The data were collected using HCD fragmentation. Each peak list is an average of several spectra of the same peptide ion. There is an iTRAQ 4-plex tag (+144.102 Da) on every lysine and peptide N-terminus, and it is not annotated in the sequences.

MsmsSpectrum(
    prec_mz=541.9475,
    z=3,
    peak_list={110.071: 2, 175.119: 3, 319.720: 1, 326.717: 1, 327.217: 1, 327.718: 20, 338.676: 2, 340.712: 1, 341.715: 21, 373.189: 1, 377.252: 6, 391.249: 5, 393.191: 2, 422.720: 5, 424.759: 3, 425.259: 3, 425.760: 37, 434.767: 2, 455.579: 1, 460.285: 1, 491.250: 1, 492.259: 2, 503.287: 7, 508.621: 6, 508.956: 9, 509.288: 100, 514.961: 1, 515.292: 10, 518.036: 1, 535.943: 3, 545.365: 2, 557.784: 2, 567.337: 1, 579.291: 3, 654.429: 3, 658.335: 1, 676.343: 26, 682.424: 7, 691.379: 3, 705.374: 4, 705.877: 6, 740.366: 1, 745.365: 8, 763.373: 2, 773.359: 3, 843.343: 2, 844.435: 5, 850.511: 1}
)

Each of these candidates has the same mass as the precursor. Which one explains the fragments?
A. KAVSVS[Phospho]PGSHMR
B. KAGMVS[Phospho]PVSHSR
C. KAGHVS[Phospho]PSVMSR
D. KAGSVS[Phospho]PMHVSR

Choose C, KAGHVS[Phospho]PSVMSR. In terms of matched b and y ions, the counts are 1 for A, 2 for B, 11 for C and 2 for D.

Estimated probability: 0.99
Explained peaks:
mz,ion
110.071,imm. H
175.119,y1
338.676,y6++
341.715,b4++
373.189,y7-H3PO4++
391.249,b5++
393.191,y3
422.720,y8-H3PO4++
425.760,b6-H3PO4++
491.250,y9-H3PO4++
492.259,y4
509.288,parent-H3PO4+++
535.943,parent-H2O+++
545.365,b3
557.784,b8-H2O++
567.337,b9-H3PO4++
579.291,y5
654.429,a4
658.335,y6-H2O
676.343,y6
682.424,b4
745.365,y7-H3PO4
843.343,y7
844.435,y8-H3PO4
850.511,b6-H3PO4